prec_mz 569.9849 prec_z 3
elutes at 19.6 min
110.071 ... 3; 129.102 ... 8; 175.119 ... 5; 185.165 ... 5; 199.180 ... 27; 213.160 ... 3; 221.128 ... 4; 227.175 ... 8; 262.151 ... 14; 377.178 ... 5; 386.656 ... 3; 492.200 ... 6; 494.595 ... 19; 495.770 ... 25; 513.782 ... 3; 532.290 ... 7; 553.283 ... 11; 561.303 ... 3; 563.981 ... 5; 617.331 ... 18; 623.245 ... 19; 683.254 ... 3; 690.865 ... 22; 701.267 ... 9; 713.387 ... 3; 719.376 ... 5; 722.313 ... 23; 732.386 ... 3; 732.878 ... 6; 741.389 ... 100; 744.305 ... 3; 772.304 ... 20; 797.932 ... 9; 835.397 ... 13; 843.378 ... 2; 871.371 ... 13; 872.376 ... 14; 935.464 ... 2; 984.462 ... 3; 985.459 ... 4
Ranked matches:
* LITFKDGRETSLTAR - secure
PTMs: none; Molecular formula: C74H126N22O24; Mass error: +0.8 ppm; Bonds covered: 7 of 14; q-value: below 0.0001; Protein match: Two component transcriptional regulator, winged helix family (Amuc_1728, B2UMJ0); Residues: 147-161; Taxon: Akkermansia muciniphila; Stretches of unproven order: G7-A14
Explained peaks: [(741.39, "y13++"), (199.18, "a2"), (495.77, "y9++"), (690.87, "y12++"), (494.60, "y13+++"), (617.33, "y11++"), (553.28, "y10++"), (797.93, "y14++"), (227.18, "b2"), (532.29, "y14+++"), (732.88, "y13-NH3++"), (563.98, "precursor-H2O+++"), (175.12, "y1"), (732.39, "y13-H2O++")]
Probable second peptide in the scan: HGSMSGSGAVIVMDDSR (3+, m/z 569.26): y2 262.15, y3 377.18, y5 623.25, b8 701.27, y6 722.31, b9 772.30, y7 835.40, b10 871.37, b11 984.46

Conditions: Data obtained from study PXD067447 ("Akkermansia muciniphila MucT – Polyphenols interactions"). Taxonomy: Akkermansia muciniphila ATCC BAA-835. Conditions of this sample: strain: MucT (ATCC BAA-835); material: cells; medium: basal medium; treatment: vehicle control; time: 21 h. Peptides were generated by digestion with trypsin. MS2 spectra: HCD, acquired on Orbitrap Exploris 480.